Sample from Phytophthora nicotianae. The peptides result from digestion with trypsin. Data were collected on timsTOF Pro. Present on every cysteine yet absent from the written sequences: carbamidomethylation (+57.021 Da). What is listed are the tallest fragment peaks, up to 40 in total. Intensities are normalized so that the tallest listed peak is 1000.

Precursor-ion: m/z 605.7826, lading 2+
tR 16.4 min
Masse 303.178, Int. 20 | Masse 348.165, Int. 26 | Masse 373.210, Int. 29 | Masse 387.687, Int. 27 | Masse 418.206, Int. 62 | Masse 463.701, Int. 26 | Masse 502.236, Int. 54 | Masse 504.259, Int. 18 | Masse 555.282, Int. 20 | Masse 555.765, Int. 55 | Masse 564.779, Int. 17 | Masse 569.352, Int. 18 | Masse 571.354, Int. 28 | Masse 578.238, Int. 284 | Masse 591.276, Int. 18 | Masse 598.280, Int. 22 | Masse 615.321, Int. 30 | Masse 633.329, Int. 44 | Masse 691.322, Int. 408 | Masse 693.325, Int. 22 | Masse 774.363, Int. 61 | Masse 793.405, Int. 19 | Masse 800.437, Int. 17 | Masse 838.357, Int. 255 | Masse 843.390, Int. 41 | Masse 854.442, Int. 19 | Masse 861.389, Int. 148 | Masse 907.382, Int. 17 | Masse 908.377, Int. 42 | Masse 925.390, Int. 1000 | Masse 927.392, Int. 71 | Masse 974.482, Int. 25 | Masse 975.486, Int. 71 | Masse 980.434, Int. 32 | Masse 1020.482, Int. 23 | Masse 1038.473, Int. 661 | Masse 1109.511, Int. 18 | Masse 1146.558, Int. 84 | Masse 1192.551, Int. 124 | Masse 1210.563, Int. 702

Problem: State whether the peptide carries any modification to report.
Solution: Yes. On the peptide: oxidation on M5.

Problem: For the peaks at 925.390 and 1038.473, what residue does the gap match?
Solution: The two peaks differ by 113.083; this matches leucine or isoleucine (L/I), residue mass 113.084.

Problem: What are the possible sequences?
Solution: TAISM(+15.99)LCDAGR
ID confidence: near certain, 99%

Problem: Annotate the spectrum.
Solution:
  303.178 y3
  373.210 b4
  418.206 y4
  502.236 b5-H2O
  578.238 y5
  615.321 b6-H2O
  633.329 b6
  691.322 y6
  774.363 y7-CH4SO
  838.357 y7
  861.389 y8-CH4SO
  907.382 y8-H2O
  925.390 y8
  974.482 y9-CH4SO
  1038.473 y9
  1109.511 y10
  1210.563 parent

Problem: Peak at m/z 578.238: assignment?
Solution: m/z 578.238 is due to y5, that is, the last 5 residues (CDAGR), charge 1+.

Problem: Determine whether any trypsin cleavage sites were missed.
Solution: No missed cleavages.